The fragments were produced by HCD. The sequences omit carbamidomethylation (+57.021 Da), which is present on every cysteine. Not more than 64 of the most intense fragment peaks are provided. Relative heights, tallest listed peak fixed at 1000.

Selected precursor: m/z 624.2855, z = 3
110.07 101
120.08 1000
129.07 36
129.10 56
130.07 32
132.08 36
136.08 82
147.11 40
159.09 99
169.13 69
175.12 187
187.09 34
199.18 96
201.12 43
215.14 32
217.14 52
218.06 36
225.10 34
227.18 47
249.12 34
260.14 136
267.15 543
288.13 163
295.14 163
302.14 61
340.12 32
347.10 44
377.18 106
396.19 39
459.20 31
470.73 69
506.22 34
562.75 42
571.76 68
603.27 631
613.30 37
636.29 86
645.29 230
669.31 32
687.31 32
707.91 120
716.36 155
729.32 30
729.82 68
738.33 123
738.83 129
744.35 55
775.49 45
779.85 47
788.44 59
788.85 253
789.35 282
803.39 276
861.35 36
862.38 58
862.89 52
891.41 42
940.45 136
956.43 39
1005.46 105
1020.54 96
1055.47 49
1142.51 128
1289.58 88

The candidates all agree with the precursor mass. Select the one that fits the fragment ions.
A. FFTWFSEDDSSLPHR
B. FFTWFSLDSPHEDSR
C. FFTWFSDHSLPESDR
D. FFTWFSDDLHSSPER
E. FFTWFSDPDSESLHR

Answer: C

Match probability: 99%
Assignments:
- 175.12: y1
- 377.18: y3
- 506.22: y4
- 603.27: y5
- 302.14: y5++
- 716.36: y6
- 803.39: y7
- 940.45: y8
- 470.73: y8++
- 1055.47: y9
- 1142.51: y10
- 571.76: y10++
- 1289.58: y11
- 645.29: y11++
- 738.33: y12++
- 788.85: y13++
- 295.14: b2
- 396.19: b3
- 562.75: y10-H2O++
- 636.29: y11-H2O++
- 729.32: y12-H2O++
- 729.82: y12-NH3++
- 779.85: y13-H2O++
- 738.83: b12-H2O++
- 267.15: a2
- 201.12: SL internal
- 225.10: HS internal
- 249.12: FT internal
- 260.14: TW-CO internal
- 288.13: TW internal
- 340.12: SDH internal
- 110.07: imm H
- 120.08: imm F
- 159.09: imm W
- 789.35: y13++ M+1